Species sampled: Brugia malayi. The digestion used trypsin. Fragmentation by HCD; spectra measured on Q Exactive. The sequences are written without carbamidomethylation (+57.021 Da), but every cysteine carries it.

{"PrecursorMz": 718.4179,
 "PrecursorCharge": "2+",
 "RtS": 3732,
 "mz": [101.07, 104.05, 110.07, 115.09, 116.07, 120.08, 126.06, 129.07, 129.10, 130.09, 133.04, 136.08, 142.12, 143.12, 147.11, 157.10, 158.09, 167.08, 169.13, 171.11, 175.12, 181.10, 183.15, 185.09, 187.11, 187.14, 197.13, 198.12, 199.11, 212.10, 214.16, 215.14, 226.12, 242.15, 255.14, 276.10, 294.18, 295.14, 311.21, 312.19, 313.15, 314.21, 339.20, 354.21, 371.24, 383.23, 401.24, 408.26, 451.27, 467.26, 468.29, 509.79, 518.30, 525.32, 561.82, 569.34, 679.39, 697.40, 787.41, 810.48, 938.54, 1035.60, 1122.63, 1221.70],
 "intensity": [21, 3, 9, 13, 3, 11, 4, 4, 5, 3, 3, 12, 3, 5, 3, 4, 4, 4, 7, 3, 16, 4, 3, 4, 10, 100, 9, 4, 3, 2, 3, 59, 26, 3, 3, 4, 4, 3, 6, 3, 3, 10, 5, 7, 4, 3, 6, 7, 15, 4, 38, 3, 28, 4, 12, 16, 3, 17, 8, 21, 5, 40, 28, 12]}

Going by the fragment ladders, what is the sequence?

For precursor m/z 718.4179 and charge 2+: neutral mass 1434.821 Da.

Start at 19.018 (water plus a proton) and follow the y series from the C-terminus:
y1 175.12: +156.10 = R
y3 371.24: +196.12 = a mass that would fit P + V
y4 468.29: +97.05 = P
y5 569.34: +101.05 = T
y6 697.40: +128.06 = Q
y7 810.48: +113.08 = L/I
y8 938.54: +128.06 = Q
y9 1035.60: +97.06 = P
y10 1122.63: +87.03 = S
y11 1221.70: +99.07 = V
The last y ion falls 214.13 short of MH+, which corresponds to a mass that would fit L/I + T

b ladder (N-terminus first), start = proton (1.007):
b2 215.14: +214.13 = a mass that would fit L/I + T
b3 314.21: +99.07 = V
b4 401.24: +87.03 = S

From these steps alone: [214.13]VSPQLQTP[196.12]R. Read L as L or I.

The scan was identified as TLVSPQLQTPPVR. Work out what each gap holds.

TL accounts for the 214.13 gap (calc. 214.132).
PV accounts for the 196.12 gap (calc. 196.121).
Peptide mass: 1434.819 Da (calculated).

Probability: 0.99
Peak assignments:
187.14 a2
215.14 b2
1035.60 y9
468.29 y4
518.30 y9^2+
1122.63 y10
226.12 int(PQ)
101.07 imm. Q
810.48 y7
697.40 y6
175.12 y1
569.34 y5
451.27 y4-NH3
1221.70 y11
561.82 y10^2+
187.11 int(VS)
314.21 b3
197.13 b2-H2O
354.21 y3-NH3
401.24 b4
339.20 int(PQL)
938.54 y8
157.10 int(SP-CO)
167.08 int(SP-H2O)
371.24 y3
294.18 int(PPV)
198.12 int(PQ-CO)
185.09 int(SP)
181.10 int(TP-H2O)
158.09 y1-NH3
467.26 int(PQLQ)
214.16 int(QL-CO)
383.23 b4-H2O
199.11 int(TP)
313.15 int(SPQ)
171.11 int(TP-CO)
509.79 y9-NH3^2+
242.15 int(QL)
295.14 int(SPQ-H2O)
679.39 y6-H2O